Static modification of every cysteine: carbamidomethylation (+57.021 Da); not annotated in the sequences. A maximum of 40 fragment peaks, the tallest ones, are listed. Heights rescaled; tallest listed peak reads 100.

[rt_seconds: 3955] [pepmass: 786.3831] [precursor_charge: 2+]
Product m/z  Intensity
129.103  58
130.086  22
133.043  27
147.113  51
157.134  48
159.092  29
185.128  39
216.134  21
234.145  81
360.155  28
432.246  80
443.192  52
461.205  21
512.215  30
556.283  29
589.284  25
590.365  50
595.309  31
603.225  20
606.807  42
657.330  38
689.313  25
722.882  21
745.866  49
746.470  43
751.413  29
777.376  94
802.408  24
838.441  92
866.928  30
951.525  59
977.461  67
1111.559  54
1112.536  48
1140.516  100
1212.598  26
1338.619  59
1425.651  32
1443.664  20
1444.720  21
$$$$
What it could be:
1. [Gln->pyro-Glu]-QFTTCLSRYPTSK 99%
Modifications: cyclisation to pyroglutamate on the N-terminus; Monoisotopic mass: 1570.7450 Da; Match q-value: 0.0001; Residues the ladder does not order: Q1-F2, P10-T11
Peak annotations: 147.11 = y1, 234.15 = y2, 432.25 = y4, 595.31 = y5, 751.41 = y6, 838.44 = y7, 951.53 = y8, 1111.56 = y9, 556.28 = y9++, 1212.60 = y10, 606.81 = y10++, 657.33 = y11++, 360.16 = b3, 461.21 = b4, 977.46 = b8, 1140.52 = b9, 1338.62 = b11, 1425.65 = b12, 129.10 = y1-H2O, 130.09 = y1-NH3, 216.13 = y2-H2O, 443.19 = b4-H2O, 603.23 = b5-H2O, 777.38 = precursor-H2O++, 133.04 = immonium C(cam)

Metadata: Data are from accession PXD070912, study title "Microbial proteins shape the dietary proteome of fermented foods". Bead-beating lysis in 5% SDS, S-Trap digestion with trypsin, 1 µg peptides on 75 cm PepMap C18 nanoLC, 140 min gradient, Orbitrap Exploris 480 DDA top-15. Sample details: material: tempeh; extract: SDS lysate, S-Trap tryptic peptides. Proteolytic enzyme: trypsin. Instrument: Orbitrap Exploris 480; fragmentation: HCD.